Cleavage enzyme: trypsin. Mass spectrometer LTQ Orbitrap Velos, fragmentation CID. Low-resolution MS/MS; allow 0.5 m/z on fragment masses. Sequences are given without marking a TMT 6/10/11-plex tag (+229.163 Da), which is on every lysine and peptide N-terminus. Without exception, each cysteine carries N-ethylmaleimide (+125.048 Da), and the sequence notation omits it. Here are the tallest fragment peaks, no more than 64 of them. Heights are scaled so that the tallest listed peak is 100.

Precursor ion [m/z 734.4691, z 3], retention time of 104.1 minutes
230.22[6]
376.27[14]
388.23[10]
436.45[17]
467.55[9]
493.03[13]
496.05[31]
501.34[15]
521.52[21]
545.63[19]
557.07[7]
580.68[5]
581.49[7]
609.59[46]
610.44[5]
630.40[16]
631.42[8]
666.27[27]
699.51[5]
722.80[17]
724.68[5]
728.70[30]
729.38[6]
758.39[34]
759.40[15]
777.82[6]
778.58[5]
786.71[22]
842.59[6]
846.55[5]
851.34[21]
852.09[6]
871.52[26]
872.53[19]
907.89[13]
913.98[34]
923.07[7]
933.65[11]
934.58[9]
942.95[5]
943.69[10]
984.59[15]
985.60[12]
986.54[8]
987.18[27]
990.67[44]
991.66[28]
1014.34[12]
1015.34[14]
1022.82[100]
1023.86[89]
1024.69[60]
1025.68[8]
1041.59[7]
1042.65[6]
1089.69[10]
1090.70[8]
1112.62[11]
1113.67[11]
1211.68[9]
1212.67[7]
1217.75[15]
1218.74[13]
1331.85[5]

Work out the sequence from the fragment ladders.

The precursor sits at m/z 734.4691 with charge 3+, so the neutral mass is 2200.385 Da.

y ladder as read from the C-terminus, with water plus a proton (19.018) as the base:
y1 376.27: +357.25 = K(+229.16)
y3 846.55: +470.28 = possibly K(+229.16) + L/I (order not shown)
y4 933.65: +87.10 = S
y5 990.67: +57.02 = G
y6 1089.69: +99.02 = V
y? 1217.75: +128.06 = possibly Q, or A + G (order not shown)
Difference between MH+ and the last y ion: 983.64 = a stretch that the mass alone does not identify

b ladder (N-terminus first), start = proton (1.007):
b2 388.23: +387.22 = possibly A + S, or G + T, after taking off the terminal +229.16 (order not shown)
b3 501.34: +113.11 = L/I
b4 630.40: +129.06 = E
b5 758.39: +127.99 = Q
b6 871.52: +113.13 = L/I
b7 984.59: +113.07 = L/I
b8 1041.59: +57.00 = G
b9 1112.62: +71.03 = A
b10 1211.68: +99.06 = V

Putting the steps together: [387.22 Da]LEQLLGAVGS[470.28 Da]K. This is not a full sequence. Read L as L or I.

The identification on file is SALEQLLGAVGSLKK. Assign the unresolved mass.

387.22 = [TMT6plex]-SA (calculated 387.232)
470.28 = LK[TMT6plex] (calculated 470.342)
Its calculated mass is 2200.376 Da, and the precursor gives 2200.385.

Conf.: 0.99
Fragment ions:
  376.27 y1
  846.55 y3
  933.65 y4
  467.55 y4(2+)
  990.67 y5
  496.05 y5(2+)
  1089.69 y6
  545.63 y6(2+)
  1217.75 y8
  609.59 y8(2+)
  666.27 y9(2+)
  722.80 y10(2+)
  786.71 y11(2+)
  851.34 y12(2+)
  907.89 y13(2+)
  942.95 y14(2+)
  388.23 b2
  501.34 b3
  630.40 b4
  758.39 b5
  871.52 b6
  436.45 b6(2+)
  984.59 b7
  493.03 b7(2+)
  1041.59 b8
  521.52 b8(2+)
  1112.62 b9
  557.07 b9(2+)
  1211.68 b10
  913.98 b14(2+)
  728.70 prec-H2O(3+)
  631.42 b4+i
  759.40 b5+i
  872.53 b6+i
  991.66 y5+i
  1042.65 b8+i
  1090.70 y6+i
  1212.67 b10+i
  1218.74 y8+i